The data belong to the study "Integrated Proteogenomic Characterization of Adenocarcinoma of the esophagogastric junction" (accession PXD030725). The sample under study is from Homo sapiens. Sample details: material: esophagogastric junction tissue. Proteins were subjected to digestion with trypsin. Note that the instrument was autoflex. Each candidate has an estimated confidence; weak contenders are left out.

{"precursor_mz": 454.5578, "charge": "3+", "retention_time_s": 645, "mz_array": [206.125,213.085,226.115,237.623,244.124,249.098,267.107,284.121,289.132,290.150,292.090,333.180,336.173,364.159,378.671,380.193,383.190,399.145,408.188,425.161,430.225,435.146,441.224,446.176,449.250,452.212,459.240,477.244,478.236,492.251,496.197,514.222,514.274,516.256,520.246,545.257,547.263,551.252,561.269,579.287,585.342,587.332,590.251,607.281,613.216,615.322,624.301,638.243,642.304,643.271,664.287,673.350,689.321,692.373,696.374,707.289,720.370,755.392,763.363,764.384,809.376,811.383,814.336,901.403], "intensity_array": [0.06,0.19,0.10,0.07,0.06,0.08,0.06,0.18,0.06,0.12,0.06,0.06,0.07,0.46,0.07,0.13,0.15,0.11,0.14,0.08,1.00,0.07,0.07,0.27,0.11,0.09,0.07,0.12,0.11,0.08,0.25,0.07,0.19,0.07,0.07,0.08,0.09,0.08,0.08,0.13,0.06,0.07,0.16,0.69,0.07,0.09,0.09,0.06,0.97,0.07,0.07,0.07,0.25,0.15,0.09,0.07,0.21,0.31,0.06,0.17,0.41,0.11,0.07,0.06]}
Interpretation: DKPEHIPDPDAK
How sure: 0.90
Lower-ranked matches: n/a
Mass error: -7.9 ppm
Matched intensity: 54%
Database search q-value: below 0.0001
Species: Homo sapiens
Neutral mass: 1360.652 Da
Cleavage: one end was not made by the enzyme
Fragment matches: 333.180 = y3, 430.225 = y4, 545.257 = y5, 642.304 = y6, 755.392 = y7, 607.281 = b5, 720.370 = b6, 624.301 = y6-H2O, 615.322 = y11-NH3²⁺, 226.115 = b2-H2O, 452.212 = b4-H2O, 590.251 = b5-NH3, 579.287 = a5, 692.373 = a6, 284.121 = int(PDA), 364.159 = int(PEH), 380.193 = int(EHI), 477.244 = int(PEHI), 689.321 = int(PEHIPD)